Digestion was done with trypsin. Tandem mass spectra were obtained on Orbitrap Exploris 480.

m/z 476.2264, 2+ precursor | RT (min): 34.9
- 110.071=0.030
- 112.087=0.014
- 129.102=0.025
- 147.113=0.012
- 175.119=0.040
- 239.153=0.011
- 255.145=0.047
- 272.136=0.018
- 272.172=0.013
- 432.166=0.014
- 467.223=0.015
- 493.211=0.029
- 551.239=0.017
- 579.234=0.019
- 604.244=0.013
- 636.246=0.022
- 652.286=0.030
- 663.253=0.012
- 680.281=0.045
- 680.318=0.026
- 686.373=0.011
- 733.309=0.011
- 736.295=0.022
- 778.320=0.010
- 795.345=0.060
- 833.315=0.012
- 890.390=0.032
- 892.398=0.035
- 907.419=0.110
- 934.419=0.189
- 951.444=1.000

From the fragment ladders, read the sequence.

The precursor at m/z 476.2264 with charge 2+ has a neutral mass of 950.438 Da.

y-ion ladder, read starting at the C-terminus, from H2O plus a proton (19.018):
y1 175.119: +156.101 = R
y2 272.172: +97.053 = P
y? 680.318: +408.146 = residues not identified by this step
y? 795.345: +115.027 = D
How far from the last y ion to MH+? 156.10 = R

b ions, from the N-terminus, starting at a proton (1.007):
b2 272.136: +271.129 = a gap consistent with D + R
b3 432.166: +160.030 = C(+57.02)
b4 579.234: +147.068 = F
b5 680.281: +101.047 = T
Subtracting water and the last b ion from MH+: 253.15 = a gap consistent with P + R

The matching sequence is RDC[Carbamidomethyl]FTPR, which has a calculated mass of 950.439 Da.

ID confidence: confident, 99%
Explained peaks: 175.12 (y1), 272.17 (y2), 680.32 (y5), 795.35 (y6), 272.14 (b2), 432.17 (b3), 579.23 (b4), 680.28 (b5), 255.15 (y2-NH3), 778.32 (y6-NH3), 663.25 (b5-NH3), 551.24 (a4), 652.29 (a5), 467.22 (p-H2O 2+), 951.44 (p), 112.09 (Imm-R-NH3)